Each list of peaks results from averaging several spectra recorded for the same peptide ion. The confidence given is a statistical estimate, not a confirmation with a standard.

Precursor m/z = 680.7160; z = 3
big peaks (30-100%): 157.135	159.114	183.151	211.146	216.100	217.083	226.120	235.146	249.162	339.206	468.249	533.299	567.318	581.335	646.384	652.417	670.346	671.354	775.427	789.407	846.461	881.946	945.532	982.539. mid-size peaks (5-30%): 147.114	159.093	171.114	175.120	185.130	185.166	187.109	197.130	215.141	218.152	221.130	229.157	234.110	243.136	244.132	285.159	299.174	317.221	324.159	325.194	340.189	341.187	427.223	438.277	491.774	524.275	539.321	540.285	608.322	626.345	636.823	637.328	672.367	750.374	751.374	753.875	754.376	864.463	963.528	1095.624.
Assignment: ALNLQDKQAIVAE[Methyl]VSEVAK - about even, 60%; ALNLQDKQAIVAEVSE[Methyl]VAK - about even, 40%
Taxon: Escherichia coli
Assignments under the best match:
ion	m/z
y1	147.114
a2	157.135
y3++	159.114
b2	185.130
y2	218.152
b3	299.174
y3	317.221
b9++	491.774
y5	533.299
y16+++	581.335
y7	775.427
y8	846.461
y9	945.532
b9	982.539
b10	1095.624

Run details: Sample: Escherichia coli. Method used for fragmentation: HCD.